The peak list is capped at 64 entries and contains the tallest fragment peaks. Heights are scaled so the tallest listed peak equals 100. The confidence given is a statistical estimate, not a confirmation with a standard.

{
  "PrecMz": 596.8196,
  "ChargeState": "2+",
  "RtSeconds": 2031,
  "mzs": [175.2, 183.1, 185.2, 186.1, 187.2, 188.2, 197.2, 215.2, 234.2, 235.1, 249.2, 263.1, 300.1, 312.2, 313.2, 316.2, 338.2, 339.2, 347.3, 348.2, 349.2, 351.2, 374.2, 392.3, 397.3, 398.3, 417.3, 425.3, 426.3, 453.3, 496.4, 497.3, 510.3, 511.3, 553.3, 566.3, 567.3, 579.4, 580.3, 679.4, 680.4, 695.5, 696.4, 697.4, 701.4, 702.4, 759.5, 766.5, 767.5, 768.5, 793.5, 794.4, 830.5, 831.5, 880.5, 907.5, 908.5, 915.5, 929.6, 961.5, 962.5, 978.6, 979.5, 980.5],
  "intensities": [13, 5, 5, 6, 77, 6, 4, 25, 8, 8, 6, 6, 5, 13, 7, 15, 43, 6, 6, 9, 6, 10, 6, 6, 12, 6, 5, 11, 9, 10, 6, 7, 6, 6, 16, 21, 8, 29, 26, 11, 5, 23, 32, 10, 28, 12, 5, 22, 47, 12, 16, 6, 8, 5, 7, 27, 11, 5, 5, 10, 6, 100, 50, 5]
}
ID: TIANNILDYR (very high)
Mods: none; Monoisotopic mass: 1191.6248 Da; Explained intensity: 49%; Bonds covered: 8 of 9; Neutral mass: 1191.625 Da; Order not fixed by the main ion series: T1-I2
Fragment assignments: 978.6: y8+; 187.2: a2+; 979.5: y8+ isotope; 338.2: y2+; 907.5: y7+; 215.2: b2+; 566.3: y4+; 793.5: y6+; 175.2: y1+; 397.3: y6++; 908.5: y7+ isotope; 679.4: y5+; 453.3: y3+; 961.5: y8-NH3+; 567.3: y4+ isotope; 497.3: b5-NH3+; 962.5: y8-NH3+ isotope; 794.4: y6+ isotope; 496.4: b5-H2O+; 680.4: y5+ isotope; 197.2: b2-H2O+

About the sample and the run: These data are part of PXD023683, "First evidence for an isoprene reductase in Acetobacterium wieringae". Sample details: organism: enrichment culture (Acetobacterium wieringae and Comamonas sp.); material: cells; medium: H2/bicarbonate minimal medium; treatment: no isoprene; time: 10 days. Proteins were subjected to digestion with trypsin. Mass spectrometer Orbitrap Fusion Lumos, fragmentation HCD. Low-resolution MS/MS; allow 0.5 m/z on fragment masses.